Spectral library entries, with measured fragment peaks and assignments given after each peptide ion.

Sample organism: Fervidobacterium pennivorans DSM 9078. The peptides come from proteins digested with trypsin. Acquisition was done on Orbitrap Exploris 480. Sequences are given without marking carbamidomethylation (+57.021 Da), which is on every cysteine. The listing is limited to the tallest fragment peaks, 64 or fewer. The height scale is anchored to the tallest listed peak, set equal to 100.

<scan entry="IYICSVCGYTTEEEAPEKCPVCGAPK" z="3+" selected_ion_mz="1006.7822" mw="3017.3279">
<mass>129.1023 131.1180 133.0427 136.0756 169.1329 197.1282 226.1550 226.5261 226.5634 244.1654 249.1270 249.1593 270.1443 274.1219 277.1546 296.1961 329.1268 343.1427 347.1368 361.1526 372.2233 390.2390 410.2374 437.1831 442.2095 445.2475 527.1917 532.2546 544.2181 545.2046 562.2266 623.2894 642.2582 659.2819 713.3220 728.3742 730.3560 740.3385 741.3250 758.3473 839.4149 840.3951 857.4166 888.4092 901.4038 951.9343 999.4376 1016.4965 1033.4535 1061.9801 1133.4818 1141.9949 1191.5278 1235.0388 1242.5970 1306.5481 1313.6356 1315.0507 1371.5959 1442.6792 1571.7291 1801.7855 1802.8057 1902.8291</mass>
<abundance>8 9 10 39 6 10 8 8 29 42 9 81 6 14 100 10 10 5 10 6 11 14 5 6 6 43 14 14 11 11 17 6 6 6 6 21 6 8 13 20 8 8 22 16 6 15 17 9 6 18 5 40 16 26 55 6 19 24 9 10 11 5 7 7</abundance>
<annotation>"y1-H2O" "" "immonium C(cam)" "immonium Y" "internal-PV-CO" "internal-PV" "y2-H2O" "" "" "y2" "" "a2" "" "internal-IC" "b2" "" "internal-CSV-H2O" "internal-ICS-H2O" "internal-CSV" "internal-ICS" "y4" "b3" "" "internal-YIC" "" "" "" "y5" "" "" "" "" "" "" "y13-NH3^2+" "y7" "" "" "" "" "" "" "" "y8" "y16^2+" "y17^2+" "" "y9" "y18^2+" "y19^2+" "y20-NH3^2+" "y20^2+" "y21^2+" "y22^2+" "y11" "y23-NH3^2+" "y12" "y23^2+" "y24^2+" "y13" "y14" "y16" "" "y17"</annotation>
</scan>
Est. probability: 0.99

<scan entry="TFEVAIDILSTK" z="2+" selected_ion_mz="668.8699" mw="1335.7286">
<mass>120.0805 129.1020 130.0861 136.0754 143.1176 147.1126 171.1125 173.1285 175.1189 178.0860 183.1130 187.1442 199.1805 201.1230 215.1389 217.0814 221.1281 223.1075 226.5525 227.1764 229.1174 233.0922 248.1612 249.1233 249.1594 251.1021 265.1171 277.1175 277.1545 293.1125 300.1557 335.1915 362.1330 378.1648 380.1432 413.2398 448.2747 561.3627 621.7863 674.8580 676.3870 723.9106 724.4289 731.4050 741.4628 789.4695 791.4880 803.9264 860.5065 861.4536 861.9422 862.4683 874.4959 917.9811 937.5847 959.5930 991.5514 1088.6215 1106.5835 1145.5137 1202.6260 1235.6240 1242.5581 1348.7017</mass>
<abundance>37 29 10 100 28 19 12 4 13 6 5 4 9 11 5 8 87 16 22 7 8 9 4 36 10 7 8 8 6 6 8 11 8 18 10 6 9 7 7 8 11 7 5 5 8 12 4 18 27 23 18 8 5 14 14 16 7 18 13 8 5 15 8 10</abundance>
<annotation>"immonium F" "y1-H2O" "y1-NH3" "" "" "y1" "" "" "" "" "" "" "" "" "" "" "a2" "" "" "" "" "" "y2" "b2" "" "" "" "" "" "" "internal-EVA" "y3" "" "b3" "" "internal-EVAI" "y4" "y5" "" "" "y6" "" "" "" "" "y7" "" "" "y8" "" "" "" "" "" "" "" "" "y10" "" "" "" "" "" ""</annotation>
</scan>
Est. probability: 0.99

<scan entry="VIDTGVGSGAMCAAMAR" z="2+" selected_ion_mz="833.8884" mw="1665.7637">
<mass>129.1019 157.0972 159.0764 175.1187 185.1645 189.0861 199.0713 213.1227 213.1594 217.0817 226.5319 226.5647 229.1174 239.2118 240.1343 246.1562 256.0924 258.1444 267.2072 274.1027 315.1661 327.1664 328.1870 330.1660 345.1767 355.1607 357.2138 369.1763 373.1711 377.1963 387.1870 429.2320 430.1848 440.2505 444.2464 448.2331 454.2285 458.2609 468.2445 472.2398 486.2551 519.2701 539.3196 540.3043 557.3323 585.3209 657.8599 679.2996 718.4250 719.4394 801.9324 810.3412 816.4247 881.3782 938.3989 1025.4304 1064.4358 1082.4514 1109.5745 1181.5200 1238.5413 1339.5895 1436.6049 1454.6171</mass>
<abundance>6 1 2 8 33 2 2 1 15 8 1 5 3 2 2 4 9 6 2 7 2 2 10 2 6 4 1 3 14 4 2 3 2 1 1 5 2 3 5 7 9 5 1 1 2 2 2 11 6 2 6 13 2 8 27 23 4 100 2 17 27 12 3 23</abundance>
<annotation>"internal-GV-CO" "internal-GV" "internal-TG" "y1" "a2" "internal-DT-CO" "internal-DT-H2O" "" "b2" "internal-DT" "" "" "internal-ID" "" "internal-TGV-H2O" "y2" "internal-DTG-H2O" "internal-TGV" "" "internal-DTG" "internal-TGVG" "" "b3" "internal-IDT" "" "" "" "" "internal-DTGV" "y3" "internal-IDTG" "b4" "" "" "" "y4" "" "a5" "b5-H2O" "" "b5" "y5" "" "" "a6" "b6" "" "y6" "" "" "" "y7" "" "y8" "y9" "y10" "y11-H2O" "y11" "" "y12" "y13" "y14" "y15-H2O" "y15"</annotation>
</scan>
Est. probability: 0.99